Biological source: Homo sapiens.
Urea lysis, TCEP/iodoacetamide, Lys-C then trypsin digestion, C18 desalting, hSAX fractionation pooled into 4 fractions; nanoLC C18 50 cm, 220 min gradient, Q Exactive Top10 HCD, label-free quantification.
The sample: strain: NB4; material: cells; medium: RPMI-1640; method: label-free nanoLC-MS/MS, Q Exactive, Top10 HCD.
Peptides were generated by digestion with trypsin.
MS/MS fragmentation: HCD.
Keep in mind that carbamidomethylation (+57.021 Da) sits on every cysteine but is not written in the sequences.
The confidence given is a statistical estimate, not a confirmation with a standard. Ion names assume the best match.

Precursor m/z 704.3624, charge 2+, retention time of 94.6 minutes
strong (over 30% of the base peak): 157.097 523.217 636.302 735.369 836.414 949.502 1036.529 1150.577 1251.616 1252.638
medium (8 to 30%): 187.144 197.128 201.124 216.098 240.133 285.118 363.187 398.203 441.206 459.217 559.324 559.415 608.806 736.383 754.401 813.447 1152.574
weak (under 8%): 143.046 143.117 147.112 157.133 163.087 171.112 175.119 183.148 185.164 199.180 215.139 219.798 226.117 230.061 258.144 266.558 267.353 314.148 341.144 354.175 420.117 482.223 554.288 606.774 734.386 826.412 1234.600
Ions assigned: y1 = 147.112; b1 = 157.097; int(LT-CO) = 187.144; int(LT-H2O) = 197.128; int(SL) = 201.124; int(LT) = 215.139; int(TN) = 216.098; b2-H2O = 240.133; b2 = 258.144; b3-H2O = 354.175; y3 = 363.187; b4-H2O = 441.206; b4 = 459.217; y4 = 523.217; b5-H2O = 554.288; y5 = 636.302; y6 = 735.369; b7-H2O = 754.401; y7 = 836.414; y8 = 949.502; y9 = 1036.529; y10 = 1150.577; y11-NH3 = 1234.600; y11 = 1251.616
Candidate: [Carbamyl]-ITNSLTVLCSEK
Conf.: confident, 99%
Elemental formula: C58H102N16O22S
Theoretical neutral mass: 1406.7075 Da
Precursor mass error: +1.9 ppm
Explained intensity: 68%
Taxon: Homo sapiens
Order not shown by the fragments: S10-E11